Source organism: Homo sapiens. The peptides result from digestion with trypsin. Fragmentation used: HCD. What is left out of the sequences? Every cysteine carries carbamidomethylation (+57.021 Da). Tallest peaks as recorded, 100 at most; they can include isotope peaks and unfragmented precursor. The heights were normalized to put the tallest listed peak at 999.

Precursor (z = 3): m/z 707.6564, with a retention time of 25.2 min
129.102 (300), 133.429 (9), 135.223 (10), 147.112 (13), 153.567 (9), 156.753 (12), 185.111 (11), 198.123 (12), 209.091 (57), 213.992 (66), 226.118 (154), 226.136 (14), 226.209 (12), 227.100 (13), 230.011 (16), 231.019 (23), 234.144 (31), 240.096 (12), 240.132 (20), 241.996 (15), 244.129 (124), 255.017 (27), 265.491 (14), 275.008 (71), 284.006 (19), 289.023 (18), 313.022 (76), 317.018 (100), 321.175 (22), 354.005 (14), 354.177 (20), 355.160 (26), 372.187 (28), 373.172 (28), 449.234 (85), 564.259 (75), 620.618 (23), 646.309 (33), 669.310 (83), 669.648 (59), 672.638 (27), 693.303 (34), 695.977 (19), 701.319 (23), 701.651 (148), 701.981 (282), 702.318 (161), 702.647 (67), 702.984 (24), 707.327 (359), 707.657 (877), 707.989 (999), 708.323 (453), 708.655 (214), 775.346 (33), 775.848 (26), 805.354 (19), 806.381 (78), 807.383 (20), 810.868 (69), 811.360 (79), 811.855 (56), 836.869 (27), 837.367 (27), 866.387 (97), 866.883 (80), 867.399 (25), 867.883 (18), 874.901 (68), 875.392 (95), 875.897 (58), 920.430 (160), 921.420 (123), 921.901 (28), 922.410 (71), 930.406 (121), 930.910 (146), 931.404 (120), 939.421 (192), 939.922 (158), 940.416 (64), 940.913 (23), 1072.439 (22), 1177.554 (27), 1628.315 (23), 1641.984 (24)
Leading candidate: DKQQ(deam)AEENEKNLEDQSSK
Est. probability: 85%
Alternatives: DKQ(deam)QAEENEKNLEDQSSK - 15%
Localization is not certain.
Mods: deamidation on Q4
Chemical formula: C84H137N25O39
Share of listed intensity explained: 78%
Bond coverage: 16 of 17
Source protein: Raftlin (RFTN1, Q14699)
Neutral mass: 2119.947 Da
Stretches of unproven order: E9-K10
Ions assigned for the leading candidate: 147.112 y1, 234.144 y2, 321.175 y3, 449.234 y4, 564.259 y5, 693.303 y6, 806.381 y7, 920.430 y8, 1177.554 y10, 646.309 y11(2+), 775.346 y13(2+), 810.868 y14(2+), 875.392 y15(2+), 939.421 y16(2+), 669.310 y17(3+), 244.129 b2, 372.187 b3, 701.319 b6, 836.869 b14(2+), 129.102 y1-H2O, 866.387 y15-H2O(2+), 930.406 y16-H2O(2+), 226.118 b2-H2O, 227.100 b2-NH3, 354.177 b3-H2O, 355.160 b3-NH3, 701.651 parent-H2O(3+), 701.981 parent-NH3(3+), 707.657 parent(3+), 669.648 y17(3+) iso1, 702.318 parent-NH3(3+) iso1, 702.647 parent-NH3(3+) iso2, 702.984 parent-NH3(3+) iso3, 707.989 parent(3+) iso1, 708.323 parent(3+) iso2, 708.655 parent(3+) iso3, 775.848 y13(2+) iso1, 807.383 y7 iso1, 837.367 b14(2+) iso1, 866.883 y15-H2O(2+) iso1, 875.897 y15(2+) iso1, 930.910 y16-H2O(2+) iso1, 931.404 y16-H2O(2+) iso2, 939.922 y16(2+) iso1, 940.416 y16(2+) iso2, 940.913 y16(2+) iso3